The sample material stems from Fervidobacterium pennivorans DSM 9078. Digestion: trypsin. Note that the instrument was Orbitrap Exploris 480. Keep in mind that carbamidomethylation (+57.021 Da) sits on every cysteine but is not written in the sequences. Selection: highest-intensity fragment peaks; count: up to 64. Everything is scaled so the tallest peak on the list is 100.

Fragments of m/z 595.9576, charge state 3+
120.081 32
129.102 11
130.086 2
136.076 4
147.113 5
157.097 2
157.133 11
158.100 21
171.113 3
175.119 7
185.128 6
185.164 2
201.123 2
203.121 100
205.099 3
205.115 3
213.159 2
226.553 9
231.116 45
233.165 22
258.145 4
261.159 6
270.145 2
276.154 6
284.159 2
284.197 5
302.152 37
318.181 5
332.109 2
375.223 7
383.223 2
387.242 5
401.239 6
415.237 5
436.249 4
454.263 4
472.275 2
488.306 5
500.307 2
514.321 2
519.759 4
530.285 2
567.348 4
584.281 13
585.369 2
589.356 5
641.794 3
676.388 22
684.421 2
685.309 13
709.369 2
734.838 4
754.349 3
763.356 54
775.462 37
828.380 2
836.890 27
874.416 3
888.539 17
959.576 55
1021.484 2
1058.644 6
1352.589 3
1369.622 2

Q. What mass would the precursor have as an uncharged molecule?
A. That works out to 1784.851 Da: (m/z − 1.00728) × 3.

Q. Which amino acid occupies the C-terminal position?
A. Arginine, R.

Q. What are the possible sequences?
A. IFGVSDEFVNESMRR
ID confidence: 99%

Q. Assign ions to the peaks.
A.
175.119	y1 +R
519.759	y8(2+)
584.281	y9(2+) +E
641.794	y10(2+) +D
1369.622	y11 +S
685.309	y11(2+)
734.838	y12(2+) +V
763.356	y13(2+) +G
836.890	y14(2+) +F
261.159	b2 +IF
318.181	b3 +G
874.416	y7-17
1021.484	y8-17
1352.589	y11-17
754.349	y13-18(2+)
828.380	y14-17(2+)
233.165	a2
332.109	int(SDE)
120.081	immonium F
Probably co-isolated: MVAIVSTLVEK, 2+, precursor 595.35. Ions: y1 147.113, b2 231.116, y2 276.154, b3 302.152, y3 375.223, b4 415.237, y4 488.306, y5 589.356, y6 676.388, y8 888.539, y9 959.576, y10 1058.644